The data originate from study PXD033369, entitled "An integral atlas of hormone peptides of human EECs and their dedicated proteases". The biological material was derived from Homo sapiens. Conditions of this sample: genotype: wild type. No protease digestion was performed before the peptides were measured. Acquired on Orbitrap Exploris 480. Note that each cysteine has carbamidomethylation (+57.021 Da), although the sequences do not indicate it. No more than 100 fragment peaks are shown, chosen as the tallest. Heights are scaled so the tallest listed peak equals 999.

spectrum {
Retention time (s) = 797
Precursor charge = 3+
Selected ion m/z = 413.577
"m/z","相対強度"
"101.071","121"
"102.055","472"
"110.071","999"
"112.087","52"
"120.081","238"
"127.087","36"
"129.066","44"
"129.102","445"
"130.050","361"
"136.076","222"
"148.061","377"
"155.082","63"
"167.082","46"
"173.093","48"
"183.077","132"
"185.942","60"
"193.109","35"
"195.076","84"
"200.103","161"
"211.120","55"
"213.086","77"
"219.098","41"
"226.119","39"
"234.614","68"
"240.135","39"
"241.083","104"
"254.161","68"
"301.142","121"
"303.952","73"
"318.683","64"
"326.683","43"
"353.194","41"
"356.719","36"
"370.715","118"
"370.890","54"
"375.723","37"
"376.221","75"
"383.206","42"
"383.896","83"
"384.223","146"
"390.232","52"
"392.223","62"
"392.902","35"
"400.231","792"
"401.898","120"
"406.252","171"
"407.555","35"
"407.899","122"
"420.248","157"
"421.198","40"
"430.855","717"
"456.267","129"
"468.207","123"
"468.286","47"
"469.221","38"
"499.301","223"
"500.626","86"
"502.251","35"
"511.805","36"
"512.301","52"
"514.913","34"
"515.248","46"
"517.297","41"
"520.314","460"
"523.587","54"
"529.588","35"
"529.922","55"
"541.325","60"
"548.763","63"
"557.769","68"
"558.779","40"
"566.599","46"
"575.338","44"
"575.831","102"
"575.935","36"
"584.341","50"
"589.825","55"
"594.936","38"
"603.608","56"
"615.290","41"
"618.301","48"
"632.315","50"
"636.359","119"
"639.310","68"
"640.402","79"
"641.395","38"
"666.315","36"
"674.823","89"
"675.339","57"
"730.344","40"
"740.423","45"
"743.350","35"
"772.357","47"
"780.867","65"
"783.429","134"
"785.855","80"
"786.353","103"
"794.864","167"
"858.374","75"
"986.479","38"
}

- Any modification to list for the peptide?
  No, none.

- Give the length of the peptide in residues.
  It contains 10 residues.

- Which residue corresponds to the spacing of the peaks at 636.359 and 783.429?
  They sit 147.070 apart, and that matches phenylalanine (F) (residue mass 147.068).

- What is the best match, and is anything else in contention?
    AQKKFHVPRQ - 0.99

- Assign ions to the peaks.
  immonium Q 101.071
immonium H 110.071
immonium R-NH3 112.087
immonium F 120.081
y1-H2O 129.066
y1-NH3 130.050
b2-NH3 183.077
b2 200.103
int. PR 254.161
y5^2+ 318.683
b6^2+ 370.715
y3-NH3 383.206
y6^2+ 392.223
y3 400.231
prec-NH3^3+ 407.899
b7^2+ 420.248
y7^2+ 456.267
y4 499.301
y8-NH3^2+ 511.805
int. KFHV 512.301
y8^2+ 520.314
int. KKFH 541.325
y9-NH3^2+ 575.831
y9^2+ 584.341
y5 636.359
b6 740.423
y6 783.429

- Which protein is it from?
  Epidermal growth factor receptor kinase substrate 8 (EPS8, Q12929), residues 705 to 714.

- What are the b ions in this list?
  b2, b6 and b7.

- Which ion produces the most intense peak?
  At m/z 110.071 the ion is immonium H, which denotes the immonium ion of histidine.

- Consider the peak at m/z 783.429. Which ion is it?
  The peak at m/z 783.429 comes from y6, that is, the last 6 residues (FHVPRQ), charge 1+.